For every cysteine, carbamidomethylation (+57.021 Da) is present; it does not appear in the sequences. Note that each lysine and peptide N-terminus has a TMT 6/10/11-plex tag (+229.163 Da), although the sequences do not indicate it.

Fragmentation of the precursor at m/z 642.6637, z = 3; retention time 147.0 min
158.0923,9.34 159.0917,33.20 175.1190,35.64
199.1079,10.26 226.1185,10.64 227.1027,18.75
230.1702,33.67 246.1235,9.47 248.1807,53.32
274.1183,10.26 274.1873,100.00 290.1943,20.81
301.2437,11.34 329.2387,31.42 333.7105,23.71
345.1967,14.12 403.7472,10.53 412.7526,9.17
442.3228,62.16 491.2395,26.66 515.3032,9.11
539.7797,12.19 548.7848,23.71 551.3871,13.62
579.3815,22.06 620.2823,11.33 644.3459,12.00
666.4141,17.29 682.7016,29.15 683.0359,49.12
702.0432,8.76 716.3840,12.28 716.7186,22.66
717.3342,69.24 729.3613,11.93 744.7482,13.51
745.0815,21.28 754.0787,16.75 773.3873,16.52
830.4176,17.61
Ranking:
1. VLHSWEDIPEVGCR - near certain, 99%
Modifications: only the fixed ones | Molecular formula: C82[13C]4H133N22[15N]O25S | Explained intensity: 55% | Backbone bonds with an ion: 9 of 13 | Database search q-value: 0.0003 | Organism: Homo sapiens | Residues the ladder does not order: W5-D7, V11-C13
What each peak is:
158.0923	y1-NH3+
159.0917	imm(W)
175.1190	y1+
199.1079	int(PE-CO)
227.1027	int(PE)
230.1702	tag ion
246.1235	y4++
274.1183	int(SW)
290.1943	b3++
301.2437	a1+
329.2387	b1+
333.7105	b4++
442.3228	b2+
491.2395	y4+
539.7797	b7-H2O++
548.7848	b7++
551.3871	a3+
579.3815	b3+
620.2823	y5+
666.4141	b4+
717.3342	y6+
830.4176	y7+

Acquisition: Sample source (organism): Homo sapiens. Sample details: material: lung tissue; clinical group: never-smoker lung adenocarcinoma without EGFR or ALK alteration; extract: tryptic peptides, high-pH reversed-phase fraction, global proteome; fraction: 14. Proteins were cut into peptides with trypsin. Setup: Q Exactive, HCD.